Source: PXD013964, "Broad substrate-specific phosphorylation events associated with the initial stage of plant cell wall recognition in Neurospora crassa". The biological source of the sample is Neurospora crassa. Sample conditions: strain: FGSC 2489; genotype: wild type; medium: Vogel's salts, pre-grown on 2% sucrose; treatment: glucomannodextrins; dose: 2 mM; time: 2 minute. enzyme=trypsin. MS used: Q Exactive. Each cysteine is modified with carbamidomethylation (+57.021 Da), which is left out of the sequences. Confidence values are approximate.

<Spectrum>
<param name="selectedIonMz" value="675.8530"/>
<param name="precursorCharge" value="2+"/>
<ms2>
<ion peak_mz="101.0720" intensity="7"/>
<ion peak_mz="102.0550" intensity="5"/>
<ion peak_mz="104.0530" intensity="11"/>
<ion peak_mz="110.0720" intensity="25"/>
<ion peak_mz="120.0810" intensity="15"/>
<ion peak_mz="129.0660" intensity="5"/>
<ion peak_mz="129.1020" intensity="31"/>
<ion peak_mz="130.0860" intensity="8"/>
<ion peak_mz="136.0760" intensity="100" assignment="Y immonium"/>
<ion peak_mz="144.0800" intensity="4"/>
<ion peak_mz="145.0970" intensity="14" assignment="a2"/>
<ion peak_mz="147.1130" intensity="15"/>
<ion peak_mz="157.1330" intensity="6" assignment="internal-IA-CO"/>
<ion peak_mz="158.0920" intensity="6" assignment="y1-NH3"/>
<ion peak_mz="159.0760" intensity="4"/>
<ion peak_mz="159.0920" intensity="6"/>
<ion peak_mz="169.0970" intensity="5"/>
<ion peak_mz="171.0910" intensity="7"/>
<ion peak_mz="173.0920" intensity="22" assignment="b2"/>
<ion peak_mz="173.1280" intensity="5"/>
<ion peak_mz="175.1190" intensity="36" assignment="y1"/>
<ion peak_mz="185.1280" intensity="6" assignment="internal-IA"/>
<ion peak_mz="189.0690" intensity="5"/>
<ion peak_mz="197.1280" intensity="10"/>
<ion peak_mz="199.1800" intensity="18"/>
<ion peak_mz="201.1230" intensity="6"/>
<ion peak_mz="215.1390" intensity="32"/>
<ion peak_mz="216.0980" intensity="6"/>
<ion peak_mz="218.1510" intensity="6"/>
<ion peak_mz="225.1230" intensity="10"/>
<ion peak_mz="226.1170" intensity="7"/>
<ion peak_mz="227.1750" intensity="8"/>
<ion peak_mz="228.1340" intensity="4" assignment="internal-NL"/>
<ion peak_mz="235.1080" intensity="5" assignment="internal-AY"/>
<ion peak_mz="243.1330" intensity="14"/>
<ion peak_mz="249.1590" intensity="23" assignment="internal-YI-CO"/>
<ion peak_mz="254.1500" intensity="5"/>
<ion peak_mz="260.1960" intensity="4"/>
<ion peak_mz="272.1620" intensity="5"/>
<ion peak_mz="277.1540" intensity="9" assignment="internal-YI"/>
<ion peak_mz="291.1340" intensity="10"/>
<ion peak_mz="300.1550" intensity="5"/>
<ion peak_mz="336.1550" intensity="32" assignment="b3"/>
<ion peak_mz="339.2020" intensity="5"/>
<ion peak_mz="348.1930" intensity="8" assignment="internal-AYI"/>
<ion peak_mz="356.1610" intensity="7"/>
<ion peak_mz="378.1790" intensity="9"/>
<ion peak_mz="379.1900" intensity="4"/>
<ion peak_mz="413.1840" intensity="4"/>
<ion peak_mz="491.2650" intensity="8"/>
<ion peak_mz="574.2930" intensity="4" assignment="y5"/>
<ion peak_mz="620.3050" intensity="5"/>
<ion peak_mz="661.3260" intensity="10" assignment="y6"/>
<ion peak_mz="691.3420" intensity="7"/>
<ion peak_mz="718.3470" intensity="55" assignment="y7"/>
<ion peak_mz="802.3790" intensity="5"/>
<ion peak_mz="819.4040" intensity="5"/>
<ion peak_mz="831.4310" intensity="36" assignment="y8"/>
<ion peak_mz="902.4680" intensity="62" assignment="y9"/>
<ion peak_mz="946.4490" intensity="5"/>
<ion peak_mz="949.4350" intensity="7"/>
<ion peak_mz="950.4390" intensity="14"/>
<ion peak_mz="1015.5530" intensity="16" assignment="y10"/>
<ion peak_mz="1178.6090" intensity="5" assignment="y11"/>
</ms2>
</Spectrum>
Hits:
- TAYIALGSNLGDR | 0.99
Mods: none; Formula: C58H95N17O20; Share of listed intensity explained: 54%; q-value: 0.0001; Protein match: Folic acid synthesis protein FOL1 (NCU09930, F5HHZ0); Residues: 97-109; Measured neutral mass: 1349.691 Da; Stretches of unproven order: T1-A2, N9-D12